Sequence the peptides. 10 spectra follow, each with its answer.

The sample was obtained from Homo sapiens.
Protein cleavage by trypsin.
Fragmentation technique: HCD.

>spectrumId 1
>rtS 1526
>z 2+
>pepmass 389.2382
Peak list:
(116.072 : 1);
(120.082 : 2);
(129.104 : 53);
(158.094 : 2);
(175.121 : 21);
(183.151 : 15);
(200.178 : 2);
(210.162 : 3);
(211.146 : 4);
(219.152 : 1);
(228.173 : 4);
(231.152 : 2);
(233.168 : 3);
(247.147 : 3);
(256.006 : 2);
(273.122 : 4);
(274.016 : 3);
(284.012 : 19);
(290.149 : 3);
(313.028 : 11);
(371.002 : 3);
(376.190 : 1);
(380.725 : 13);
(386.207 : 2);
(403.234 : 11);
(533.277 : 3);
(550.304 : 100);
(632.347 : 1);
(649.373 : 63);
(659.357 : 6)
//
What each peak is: immonium F = 120.082 | y1-17 = 158.094 | y1 = 175.121 | a2 = 200.178 | b2-18 = 210.162 | b2-17 = 211.146 | internal-VF-28 = 219.152 | b2 = 228.173 | internal-VF = 247.147 | y2-17 = 273.122 | y2 = 290.149 | internal-FID = 376.190 | precursor-17(2+) = 380.725 | y3-17 = 386.207 | y3 = 403.234 | y4-17 = 533.277 | y4 = 550.304 | y5-17 = 632.347 | y5 = 649.373
Peptide call: KVFIDR
Confidence in the match: 99%
PTMs: none | Chemical formula: C36H60N10O9

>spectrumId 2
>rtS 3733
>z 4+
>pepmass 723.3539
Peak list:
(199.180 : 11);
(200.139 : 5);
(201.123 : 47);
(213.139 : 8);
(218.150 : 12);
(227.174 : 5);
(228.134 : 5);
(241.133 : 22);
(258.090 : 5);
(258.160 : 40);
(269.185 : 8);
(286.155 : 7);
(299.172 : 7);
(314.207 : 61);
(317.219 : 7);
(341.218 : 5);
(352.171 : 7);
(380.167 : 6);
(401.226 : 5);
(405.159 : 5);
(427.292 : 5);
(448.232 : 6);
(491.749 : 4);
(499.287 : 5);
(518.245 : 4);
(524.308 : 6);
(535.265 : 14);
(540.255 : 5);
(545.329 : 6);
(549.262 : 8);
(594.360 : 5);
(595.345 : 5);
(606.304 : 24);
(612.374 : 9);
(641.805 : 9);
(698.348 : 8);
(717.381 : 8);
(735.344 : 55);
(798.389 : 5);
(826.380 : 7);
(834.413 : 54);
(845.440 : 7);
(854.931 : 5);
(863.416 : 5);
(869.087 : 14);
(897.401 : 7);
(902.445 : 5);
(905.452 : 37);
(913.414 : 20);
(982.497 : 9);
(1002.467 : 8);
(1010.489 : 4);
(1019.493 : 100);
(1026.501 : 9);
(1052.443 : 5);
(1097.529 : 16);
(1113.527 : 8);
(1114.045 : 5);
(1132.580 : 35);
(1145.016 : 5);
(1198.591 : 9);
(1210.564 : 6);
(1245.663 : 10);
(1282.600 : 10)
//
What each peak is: y2-18 = 200.139 | y2-17 = 201.123 | y2 = 218.150 | a2 = 258.160 | b2 = 286.155 | internal-IGQ = 299.172 | y3 = 317.219 | internal-GGQH = 380.167 | internal-PC(cam)F = 405.159 | y9(2+) = 491.749 | internal-PC(cam)FI = 518.245 | y10-18(2+) = 540.255 | y5 = 545.329 | y10(2+) = 549.262 | y12(2+) = 641.805 | y13(2+) = 698.348 | y7 = 717.381 | y15(2+) = 798.389 | y8 = 845.440 | y16(2+) = 854.931 | y24(3+) = 869.087 | y9 = 982.497 | b9-17 = 1052.443 | y10 = 1097.529 | y12 = 1282.600
Peptide call: WVGGQHPC(cam)FIIAEIGQN(deam)HQGDLDVAK
Confidence in the match: 98%
PTMs: carbamidomethylation on C8 and deamidation on N17 | Chemical formula: C128H192N36O39S

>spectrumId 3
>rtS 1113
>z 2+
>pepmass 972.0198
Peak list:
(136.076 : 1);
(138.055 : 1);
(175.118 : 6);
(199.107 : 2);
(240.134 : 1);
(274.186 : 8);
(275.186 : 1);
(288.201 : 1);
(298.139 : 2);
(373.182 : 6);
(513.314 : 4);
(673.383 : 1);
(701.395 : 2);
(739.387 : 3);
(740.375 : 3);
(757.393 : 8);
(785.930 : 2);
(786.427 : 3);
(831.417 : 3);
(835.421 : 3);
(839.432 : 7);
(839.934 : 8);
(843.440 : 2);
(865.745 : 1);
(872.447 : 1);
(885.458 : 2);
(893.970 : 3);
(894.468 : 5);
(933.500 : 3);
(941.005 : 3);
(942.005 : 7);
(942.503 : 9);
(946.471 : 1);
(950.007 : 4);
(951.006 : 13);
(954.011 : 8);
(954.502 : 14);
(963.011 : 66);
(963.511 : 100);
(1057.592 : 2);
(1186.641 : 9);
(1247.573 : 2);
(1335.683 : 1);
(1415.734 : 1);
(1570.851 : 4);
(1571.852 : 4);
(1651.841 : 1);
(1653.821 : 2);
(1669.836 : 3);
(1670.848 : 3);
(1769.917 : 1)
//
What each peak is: y1 = 175.118 | y2 = 274.186 | b3 = 373.182 | y6 = 701.395 | b6-18 = 739.387 | b6-17 = 740.375 | b6 = 757.393 | y13(2+) = 785.930 | y13(2+) 13C = 786.427 | b14(2+) = 835.421 | y14(2+) = 843.440 | precursor-18(2+) = 963.011 | precursor-17(2+) = 963.511 | y9 = 1057.592 | y10 = 1186.641 | y13 = 1570.851 | y13 13C = 1571.852 | b14-18 = 1651.841 | b14 = 1669.836 | b14 13C = 1670.848
Peptide call: TRDRLDEVKEQVAEVR
Confidence in the match: 90%
PTMs: none | Chemical formula: C80H139N27O29

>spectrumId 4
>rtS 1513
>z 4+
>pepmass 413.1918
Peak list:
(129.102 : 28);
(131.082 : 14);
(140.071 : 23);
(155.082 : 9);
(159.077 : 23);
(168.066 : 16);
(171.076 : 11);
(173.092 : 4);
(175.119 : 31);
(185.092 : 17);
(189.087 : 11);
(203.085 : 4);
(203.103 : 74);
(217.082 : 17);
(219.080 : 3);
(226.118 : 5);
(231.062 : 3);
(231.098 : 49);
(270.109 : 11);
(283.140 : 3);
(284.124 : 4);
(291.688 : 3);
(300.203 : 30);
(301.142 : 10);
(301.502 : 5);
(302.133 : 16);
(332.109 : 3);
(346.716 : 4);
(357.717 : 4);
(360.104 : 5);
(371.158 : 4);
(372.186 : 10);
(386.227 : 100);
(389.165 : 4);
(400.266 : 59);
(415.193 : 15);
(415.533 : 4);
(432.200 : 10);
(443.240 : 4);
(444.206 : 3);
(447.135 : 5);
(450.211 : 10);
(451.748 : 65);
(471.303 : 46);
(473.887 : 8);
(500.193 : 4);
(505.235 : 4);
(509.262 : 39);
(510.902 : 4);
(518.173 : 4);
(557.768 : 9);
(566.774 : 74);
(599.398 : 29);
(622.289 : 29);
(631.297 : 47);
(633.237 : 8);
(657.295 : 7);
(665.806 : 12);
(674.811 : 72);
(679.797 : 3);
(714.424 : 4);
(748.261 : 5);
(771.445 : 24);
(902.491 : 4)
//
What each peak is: internal-AS-28 = 131.082 | internal-AS = 159.077 | y1 = 175.119 | internal-SE-28 = 189.087 | a2 = 203.103 | internal-SE = 217.082 | internal-DD = 231.062 | b2 = 231.098 | b3-18 = 284.124 | y5-17(2+) = 291.688 | y5(2+) = 300.203 | y8(3+) = 301.502 | b3 = 302.133 | internal-SED = 332.109 | y6(2+) = 357.717 | internal-EDD = 360.104 | b4-18 = 371.158 | internal-GDKA = 372.186 | y7(2+) = 386.227 | b4 = 389.165 | y3 = 400.266 | internal-SEDD = 447.135 | y12(3+) = 450.211 | y8(2+) = 451.748 | y4 = 471.303 | y13(3+) = 473.887 | y9(2+) = 509.262 | y10-18(2+) = 557.768 | y10(2+) = 566.774 | y5 = 599.398 | y11-18(2+) = 622.289 | y11(2+) = 631.297 | b6 = 633.237 | y12-18(2+) = 665.806 | y12(2+) = 674.811 | y6 = 714.424 | b7 = 748.261 | y7 = 771.445 | y8 = 902.491
Peptide call: TEASEDDMGDKAPKR
Confidence in the match: 99%
PTMs: none | Chemical formula: C65H108N20O28S

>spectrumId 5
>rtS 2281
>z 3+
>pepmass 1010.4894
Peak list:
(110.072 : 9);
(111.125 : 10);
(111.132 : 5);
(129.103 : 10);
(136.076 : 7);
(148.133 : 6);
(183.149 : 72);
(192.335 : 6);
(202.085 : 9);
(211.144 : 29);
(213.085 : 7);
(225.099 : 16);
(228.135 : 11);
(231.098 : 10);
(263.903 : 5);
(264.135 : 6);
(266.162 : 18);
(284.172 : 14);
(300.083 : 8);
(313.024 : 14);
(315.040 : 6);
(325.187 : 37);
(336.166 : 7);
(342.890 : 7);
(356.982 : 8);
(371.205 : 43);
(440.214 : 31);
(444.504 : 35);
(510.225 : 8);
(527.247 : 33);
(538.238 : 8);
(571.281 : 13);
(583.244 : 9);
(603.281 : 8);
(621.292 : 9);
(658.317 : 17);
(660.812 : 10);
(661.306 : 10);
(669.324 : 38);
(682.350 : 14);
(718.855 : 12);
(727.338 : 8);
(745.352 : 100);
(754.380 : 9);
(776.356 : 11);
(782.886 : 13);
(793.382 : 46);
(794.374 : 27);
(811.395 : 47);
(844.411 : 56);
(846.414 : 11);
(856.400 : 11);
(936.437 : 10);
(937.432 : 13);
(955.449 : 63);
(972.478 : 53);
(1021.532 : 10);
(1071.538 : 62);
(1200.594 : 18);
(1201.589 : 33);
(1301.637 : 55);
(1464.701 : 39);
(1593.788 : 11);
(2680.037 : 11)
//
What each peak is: immonium H = 110.072 | y1-18 = 129.103 | immonium Y = 136.076 | a2 = 183.149 | internal-NS = 202.085 | b2 = 211.144 | internal-TE-18 = 213.085 | internal-SH = 225.099 | internal-IN = 228.135 | internal-TE = 231.098 | y2-18 = 266.162 | y2 = 284.172 | b3 = 325.187 | y3 = 371.205 | b4 = 440.214 | internal-PLNSD = 527.247 | y5 = 571.281 | y6 = 658.317 | b12-17(2+) = 660.812 | b12(2+) = 669.324 | b6 = 682.350 | b13(2+) = 718.855 | y7-18 = 727.338 | y7 = 745.352 | b14(2+) = 782.886 | b7-18 = 793.382 | b7-17 = 794.374 | b7 = 811.395 | y8 = 844.411 | y15(2+) = 846.414 | y9-17 = 955.449 | y9 = 972.478 | b9 = 1021.532 | y10 = 1071.538 | y11 = 1200.594 | y11 13C = 1201.589 | y12 = 1301.637 | y13 = 1464.701
Peptide call: PINDNKEPLNSDVQYTEVQVSSAESHK selected as M+1
Confidence in the match: 90%
PTMs: none | Chemical formula: C128H202N36O49

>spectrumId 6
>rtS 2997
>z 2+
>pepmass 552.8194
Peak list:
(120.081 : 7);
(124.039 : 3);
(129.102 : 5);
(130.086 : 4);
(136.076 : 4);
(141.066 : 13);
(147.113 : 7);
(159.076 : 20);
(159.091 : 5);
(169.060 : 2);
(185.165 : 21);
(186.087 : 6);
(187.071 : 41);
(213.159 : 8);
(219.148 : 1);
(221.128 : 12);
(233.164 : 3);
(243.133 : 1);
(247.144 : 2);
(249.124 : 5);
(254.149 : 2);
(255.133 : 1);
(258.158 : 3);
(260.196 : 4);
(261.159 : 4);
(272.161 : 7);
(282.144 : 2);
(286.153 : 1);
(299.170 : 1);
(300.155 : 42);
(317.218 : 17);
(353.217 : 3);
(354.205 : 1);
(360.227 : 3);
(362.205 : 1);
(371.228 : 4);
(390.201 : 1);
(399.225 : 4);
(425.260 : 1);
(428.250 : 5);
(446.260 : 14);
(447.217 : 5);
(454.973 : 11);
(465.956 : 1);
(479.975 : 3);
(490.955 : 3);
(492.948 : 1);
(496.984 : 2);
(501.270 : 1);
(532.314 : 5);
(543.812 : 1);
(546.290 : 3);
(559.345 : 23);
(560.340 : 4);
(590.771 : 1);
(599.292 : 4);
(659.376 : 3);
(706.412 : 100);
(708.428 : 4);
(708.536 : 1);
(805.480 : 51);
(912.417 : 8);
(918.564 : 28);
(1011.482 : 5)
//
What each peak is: immonium F = 120.081 | y1-18 = 129.102 | y1-17 = 130.086 | y1 = 147.113 | a2 = 159.076 | b2-18 = 169.060 | internal-LV-28 = 185.165 | b2 = 187.071 | internal-LV = 213.159 | internal-VF-28 = 219.148 | internal-FL-28 = 233.164 | internal-Q(deam)L = 243.133 | internal-VF = 247.144 | y2 = 260.196 | internal-FL = 261.159 | a3 = 272.161 | b3-18 = 282.144 | b3 = 300.155 | y3 = 317.218 | internal-LVF = 360.227 | a4 = 371.228 | internal-FLE = 390.201 | b4 = 399.225 | y4-18 = 428.250 | y4 = 446.260 | precursor-18(2+) = 543.812 | b5 = 546.290 | y5 = 559.345 | b6 = 659.376 | y6 = 706.412 | y7 = 805.480 | y8 = 918.564
Peptide call: GQ(deam)LVFLEGLK
Confidence in the match: 99%
PTMs: deamidation on Q2 | Chemical formula: C52H85N11O15

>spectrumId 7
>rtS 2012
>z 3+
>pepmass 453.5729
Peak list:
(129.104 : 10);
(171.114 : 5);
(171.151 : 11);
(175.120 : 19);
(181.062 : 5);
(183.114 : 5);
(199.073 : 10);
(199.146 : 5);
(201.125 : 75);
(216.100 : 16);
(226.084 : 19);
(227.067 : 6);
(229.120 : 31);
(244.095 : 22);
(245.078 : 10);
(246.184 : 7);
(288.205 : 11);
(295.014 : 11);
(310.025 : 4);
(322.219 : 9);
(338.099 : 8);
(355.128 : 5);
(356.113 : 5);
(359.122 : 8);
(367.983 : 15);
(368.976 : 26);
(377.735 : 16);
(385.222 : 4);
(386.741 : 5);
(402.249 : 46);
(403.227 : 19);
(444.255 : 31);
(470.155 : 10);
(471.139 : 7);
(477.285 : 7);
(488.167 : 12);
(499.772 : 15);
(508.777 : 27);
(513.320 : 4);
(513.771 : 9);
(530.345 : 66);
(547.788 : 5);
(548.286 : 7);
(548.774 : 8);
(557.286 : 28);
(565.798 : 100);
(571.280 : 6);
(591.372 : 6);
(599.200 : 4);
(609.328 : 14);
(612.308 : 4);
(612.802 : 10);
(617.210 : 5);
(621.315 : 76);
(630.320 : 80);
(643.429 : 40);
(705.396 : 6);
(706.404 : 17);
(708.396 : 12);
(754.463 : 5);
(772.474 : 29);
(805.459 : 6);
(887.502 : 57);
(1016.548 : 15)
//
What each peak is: y1 = 175.120 | a2 = 201.125 | internal-EN-28 = 216.100 | internal-EN-18 = 226.084 | internal-ED-18 = 227.067 | b2 = 229.120 | internal-EN = 244.095 | internal-ED = 245.078 | y2 = 288.205 | y5(2+) = 322.219 | internal-NED = 359.122 | y6-18(2+) = 377.735 | y3-17 = 385.222 | y6(2+) = 386.741 | y3 = 402.249 | y7(2+) = 444.255 | internal-ENED = 488.167 | y8-18(2+) = 499.772 | y8(2+) = 508.777 | y4-17 = 513.320 | y4 = 530.345 | y9-17(2+) = 557.286 | y9(2+) = 565.798 | y10-18(2+) = 621.315 | y10(2+) = 630.320 | y5 = 643.429 | y6-18 = 754.463 | y6 = 772.474 | y7 = 887.502 | y8 = 1016.548
Peptide call: VENEDEIKNLR
Confidence in the match: 99%
PTMs: none | Chemical formula: C56H95N17O22

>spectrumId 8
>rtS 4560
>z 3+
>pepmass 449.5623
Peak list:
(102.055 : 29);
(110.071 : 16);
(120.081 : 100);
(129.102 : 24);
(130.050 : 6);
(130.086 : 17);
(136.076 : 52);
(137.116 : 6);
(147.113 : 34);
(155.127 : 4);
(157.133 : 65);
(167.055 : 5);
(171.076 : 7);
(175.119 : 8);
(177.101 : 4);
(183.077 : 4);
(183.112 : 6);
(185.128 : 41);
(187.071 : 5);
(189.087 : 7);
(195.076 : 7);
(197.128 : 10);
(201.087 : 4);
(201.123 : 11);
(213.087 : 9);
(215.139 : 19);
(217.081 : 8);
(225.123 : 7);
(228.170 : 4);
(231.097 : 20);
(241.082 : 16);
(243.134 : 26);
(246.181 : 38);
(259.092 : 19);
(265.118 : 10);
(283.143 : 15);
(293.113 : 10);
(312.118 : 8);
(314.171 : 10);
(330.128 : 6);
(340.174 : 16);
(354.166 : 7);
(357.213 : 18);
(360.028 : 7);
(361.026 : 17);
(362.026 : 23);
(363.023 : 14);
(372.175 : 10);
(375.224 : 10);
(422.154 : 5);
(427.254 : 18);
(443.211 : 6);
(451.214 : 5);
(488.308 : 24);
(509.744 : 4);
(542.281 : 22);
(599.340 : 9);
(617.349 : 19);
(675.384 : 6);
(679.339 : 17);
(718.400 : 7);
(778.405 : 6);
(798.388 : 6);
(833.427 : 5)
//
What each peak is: immonium E = 102.055 | y1-18 = 129.102 | y1-17 = 130.086 | y1 = 147.113 | a2 = 157.133 | b2 = 185.128 | y2-18 = 228.170 | y2 = 246.181 | internal-EEA-18 = 312.118 | b3 = 314.171 | internal-EEA = 330.128 | internal-LEE-18 = 354.166 | y3-18 = 357.213 | internal-LEE = 372.175 | y3 = 375.224 | b4 = 443.211 | y4 = 488.308 | y5-18 = 599.340 | y5 = 617.349 | y6 = 718.400 | y7 = 833.427
Peptide call: ALEEAN(deam)TELEVK
Confidence in the match: 99%
PTMs: deamidation on N6 | Chemical formula: C57H95N13O24

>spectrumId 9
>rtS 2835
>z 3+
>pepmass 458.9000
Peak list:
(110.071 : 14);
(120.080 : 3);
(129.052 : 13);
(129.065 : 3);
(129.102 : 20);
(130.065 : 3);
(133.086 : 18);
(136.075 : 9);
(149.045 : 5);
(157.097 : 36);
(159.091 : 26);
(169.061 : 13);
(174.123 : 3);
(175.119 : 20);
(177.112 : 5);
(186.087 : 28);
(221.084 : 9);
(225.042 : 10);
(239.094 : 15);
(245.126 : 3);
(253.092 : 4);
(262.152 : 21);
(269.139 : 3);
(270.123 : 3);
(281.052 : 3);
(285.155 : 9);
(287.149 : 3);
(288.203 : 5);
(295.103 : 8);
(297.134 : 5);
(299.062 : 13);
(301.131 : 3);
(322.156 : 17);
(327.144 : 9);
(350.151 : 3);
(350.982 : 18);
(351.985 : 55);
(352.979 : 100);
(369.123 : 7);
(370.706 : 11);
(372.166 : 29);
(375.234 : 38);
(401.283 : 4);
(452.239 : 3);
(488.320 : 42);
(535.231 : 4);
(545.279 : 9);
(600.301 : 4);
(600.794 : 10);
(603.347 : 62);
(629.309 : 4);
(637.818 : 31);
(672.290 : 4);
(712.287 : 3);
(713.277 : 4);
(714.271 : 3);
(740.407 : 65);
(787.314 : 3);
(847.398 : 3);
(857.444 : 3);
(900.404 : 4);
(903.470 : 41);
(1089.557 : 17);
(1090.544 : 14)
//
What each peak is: immonium H = 110.071 | a2 = 129.102 | immonium Y = 136.075 | b2 = 157.097 | immonium W = 159.091 | y1 = 175.119 | internal-GQ = 186.087 | y2-17 = 245.126 | internal-HD = 253.092 | y2 = 262.152 | b3 = 285.155 | internal-YH = 301.131 | internal-WY-28 = 322.156 | internal-WY = 350.151 | y6(2+) = 370.706 | internal-GQW = 372.166 | y3 = 375.234 | y7(2+) = 452.239 | y4 = 488.320 | internal-GQWY = 535.231 | y8(2+) = 545.279 | b10(2+) = 600.301 | y9-17(2+) = 600.794 | y5 = 603.347 | y10-17(2+) = 629.309 | y10(2+) = 637.818 | y6 = 740.407 | y7 = 903.470 | y8 = 1089.557
Peptide call: VGQWYHDILSR selected as M+1
Confidence in the match: 90%
PTMs: none | Chemical formula: C63H92N18O17

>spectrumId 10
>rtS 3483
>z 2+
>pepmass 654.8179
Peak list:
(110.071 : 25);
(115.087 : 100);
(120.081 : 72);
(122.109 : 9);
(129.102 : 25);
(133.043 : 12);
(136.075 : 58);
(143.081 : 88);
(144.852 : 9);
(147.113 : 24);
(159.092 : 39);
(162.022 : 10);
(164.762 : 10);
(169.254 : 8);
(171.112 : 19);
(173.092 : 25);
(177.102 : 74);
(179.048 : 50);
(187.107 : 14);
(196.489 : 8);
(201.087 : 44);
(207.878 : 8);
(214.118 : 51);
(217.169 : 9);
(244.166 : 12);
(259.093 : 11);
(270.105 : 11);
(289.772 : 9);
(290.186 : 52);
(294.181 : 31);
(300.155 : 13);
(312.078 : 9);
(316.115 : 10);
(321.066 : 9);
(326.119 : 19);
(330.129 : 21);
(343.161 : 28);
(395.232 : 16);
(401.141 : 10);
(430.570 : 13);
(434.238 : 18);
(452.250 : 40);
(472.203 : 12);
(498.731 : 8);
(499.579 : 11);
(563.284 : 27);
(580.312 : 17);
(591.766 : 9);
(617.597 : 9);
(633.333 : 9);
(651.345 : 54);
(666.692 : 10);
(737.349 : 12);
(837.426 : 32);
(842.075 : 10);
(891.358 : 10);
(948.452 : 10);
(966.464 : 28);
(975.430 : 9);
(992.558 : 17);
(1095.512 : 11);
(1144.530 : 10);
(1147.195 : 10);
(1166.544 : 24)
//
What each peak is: a1 = 115.087 | immonium F = 120.081 | y1-18 = 129.102 | b1 = 143.081 | y1 = 147.113 | immonium W = 159.092 | internal-AE-28 = 173.092 | internal-AE = 201.087 | b2 = 214.118 | internal-EE = 259.093 | y2 = 294.181 | internal-AEE = 330.129 | b3 = 343.161 | y3 = 395.232 | y4-18 = 434.238 | y4 = 452.250 | b4 = 472.203 | y5-17 = 563.284 | y5 = 580.312 | y6-18 = 633.333 | y6 = 651.345 | y7 = 837.426 | y8-18 = 948.452 | y8 = 966.464 | y9 = 1095.512 | y10 = 1166.544
Peptide call: (carb)-VAEEWAQGTFK
Confidence in the match: 99%
PTMs: carbamylation on the N-terminus | Chemical formula: C59H85N15O19